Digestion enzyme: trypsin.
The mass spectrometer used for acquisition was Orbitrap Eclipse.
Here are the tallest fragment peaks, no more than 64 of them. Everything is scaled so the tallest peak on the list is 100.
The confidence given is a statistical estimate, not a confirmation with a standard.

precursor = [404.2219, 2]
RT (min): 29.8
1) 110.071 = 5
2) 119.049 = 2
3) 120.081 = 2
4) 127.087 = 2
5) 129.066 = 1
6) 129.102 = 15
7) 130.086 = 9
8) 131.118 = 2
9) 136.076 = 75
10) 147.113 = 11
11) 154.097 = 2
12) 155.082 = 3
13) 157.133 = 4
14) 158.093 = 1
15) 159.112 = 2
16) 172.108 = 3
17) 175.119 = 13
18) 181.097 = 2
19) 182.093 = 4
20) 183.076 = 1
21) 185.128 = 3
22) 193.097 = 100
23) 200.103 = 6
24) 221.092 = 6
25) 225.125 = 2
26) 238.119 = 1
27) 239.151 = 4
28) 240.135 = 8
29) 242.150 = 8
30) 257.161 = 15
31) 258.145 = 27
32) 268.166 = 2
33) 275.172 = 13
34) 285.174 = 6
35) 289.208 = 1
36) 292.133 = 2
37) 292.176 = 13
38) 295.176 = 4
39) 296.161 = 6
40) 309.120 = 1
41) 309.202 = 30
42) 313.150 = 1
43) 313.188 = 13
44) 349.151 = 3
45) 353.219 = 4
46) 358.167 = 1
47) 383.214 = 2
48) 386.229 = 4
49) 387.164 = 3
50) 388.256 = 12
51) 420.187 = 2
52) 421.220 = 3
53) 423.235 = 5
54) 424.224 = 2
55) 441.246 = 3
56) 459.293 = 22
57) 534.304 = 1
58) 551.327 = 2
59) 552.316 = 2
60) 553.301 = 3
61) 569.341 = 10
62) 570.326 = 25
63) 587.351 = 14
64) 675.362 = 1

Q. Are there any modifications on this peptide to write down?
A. No, nothing to report.

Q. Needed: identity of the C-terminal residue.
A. K, lysine.

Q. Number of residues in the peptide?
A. 7 residues long.

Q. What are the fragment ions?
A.
mz,ion
147.113,y1 +K
275.172,y2 +Q
388.256,y3 +L
459.293,y4 +A
587.351,y5 +Q
221.092,b2 +GY
349.151,b3 +Q
420.187,b4 +A
129.102,y1-H2O
130.086,y1-NH3
257.161,y2-H2O
258.145,y2-NH3
570.326,y5-NH3
193.097,a2
157.133,int. AL-CO
172.108,int. QA-CO
185.128,int. AL
200.103,int. QA
242.150,int. LQ
313.188,int. QAL
441.246,int. QALQ
136.076,imm Y

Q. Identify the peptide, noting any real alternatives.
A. GYQALQK
ID confidence: 99%
Alternative assignments: -

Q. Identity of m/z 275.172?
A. You are looking at y2 at m/z 275.172, which corresponds to the last 2 residues (QK), charge 1+.

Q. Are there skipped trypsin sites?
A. Count: 0.

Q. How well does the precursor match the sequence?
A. Theoretical m/z = 404.2216, thus error = +0.7 ppm.

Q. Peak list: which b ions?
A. b2, b3 and b4.